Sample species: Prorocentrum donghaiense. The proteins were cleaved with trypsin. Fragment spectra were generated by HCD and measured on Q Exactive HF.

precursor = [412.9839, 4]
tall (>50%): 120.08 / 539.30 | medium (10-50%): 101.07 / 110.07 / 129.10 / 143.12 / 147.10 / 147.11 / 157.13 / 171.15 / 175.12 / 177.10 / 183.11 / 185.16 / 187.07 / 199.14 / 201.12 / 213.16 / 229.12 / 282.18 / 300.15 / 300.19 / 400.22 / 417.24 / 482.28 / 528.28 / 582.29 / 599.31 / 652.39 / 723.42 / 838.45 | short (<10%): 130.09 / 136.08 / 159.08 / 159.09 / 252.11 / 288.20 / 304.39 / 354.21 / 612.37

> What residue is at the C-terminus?
R, that is, arginine.

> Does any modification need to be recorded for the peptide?
No, none to report.

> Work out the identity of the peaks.
y1 +R = 175.12; y2 +I = 288.20; y4 +GH = 482.28; y5 +G = 539.30; y6 +I = 652.39; y7 +A = 723.42; y8 +D = 838.45; y12^3 = 417.24; b4 = 400.22; b5 +Q = 528.28; b6 +A = 599.31; b6-17 = 582.29; internal GGH = 252.11; internal LDA = 300.15; immonium Q = 101.07; immonium H = 110.07

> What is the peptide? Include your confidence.
KGVDQAVLDAIGGHIR
Match probability: 99%
Other contenders: none